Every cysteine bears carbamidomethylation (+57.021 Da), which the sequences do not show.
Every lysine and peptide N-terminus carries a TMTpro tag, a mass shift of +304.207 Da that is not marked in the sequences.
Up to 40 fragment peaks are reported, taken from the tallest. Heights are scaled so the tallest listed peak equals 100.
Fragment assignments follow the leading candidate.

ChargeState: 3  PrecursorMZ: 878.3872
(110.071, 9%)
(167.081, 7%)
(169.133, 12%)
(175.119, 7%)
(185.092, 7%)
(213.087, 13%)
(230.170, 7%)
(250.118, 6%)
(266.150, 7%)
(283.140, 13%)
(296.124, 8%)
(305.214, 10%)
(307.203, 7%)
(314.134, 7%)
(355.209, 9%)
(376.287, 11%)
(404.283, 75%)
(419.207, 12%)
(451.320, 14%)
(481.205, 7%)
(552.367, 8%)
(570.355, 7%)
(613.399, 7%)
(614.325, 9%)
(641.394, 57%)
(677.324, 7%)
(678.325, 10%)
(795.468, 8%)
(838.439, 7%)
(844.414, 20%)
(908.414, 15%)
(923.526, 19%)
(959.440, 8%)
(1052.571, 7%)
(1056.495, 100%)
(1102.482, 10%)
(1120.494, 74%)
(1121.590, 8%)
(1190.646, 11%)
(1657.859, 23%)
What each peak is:
| m/z | ion |
|---|---|
| 175.119 | y1 +R |
| 419.207 | y3 +PM[Oxidation] |
| 678.325 | y6 +STA |
| 908.414 | y8 +TE |
| 1120.494 | y10 +PD |
| 404.283 | b1 +V |
| 355.209 | y3-CH4SO |
| 614.325 | y6-CH4SO |
| 844.414 | y8-CH4SO |
| 959.440 | y9-CH4SO |
| 1056.495 | y10-CH4SO |
| 1102.482 | y10-H2O |
| 570.355 | b3-H3PO4 |
| 641.394 | b4-H3PO4 |
| 795.468 | b6-H3PO4 |
| 923.526 | b7-H3PO4 |
| 1052.571 | b8-H3PO4 |
| 376.287 | a1 |
| 185.092 | internal PD-CO |
| 213.087 | internal PD |
| 283.140 | internal PGQ |
| 296.124 | internal PDT-H2O |
| 314.134 | internal PDT |
| 305.214 | tag ion |
Leading candidate: VPS[Phospho]APGQES[Phospho]PVPDTESTAPM[Oxidation]R, probability 0.99
Elemental formula: C98[13C]7H172N26[15N]2O44P2S
Error: -2.1 ppm
Intensity explained: 78%
Bond coverage: 6 of 20
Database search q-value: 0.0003
Observed mass: 2632.140 Da

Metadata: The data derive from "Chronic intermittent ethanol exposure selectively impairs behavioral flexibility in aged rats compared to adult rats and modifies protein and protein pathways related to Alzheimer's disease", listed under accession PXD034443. The specimen is from Rattus norvegicus. Proteolysis was carried out with trypsin. Spectra from Q Exactive HF.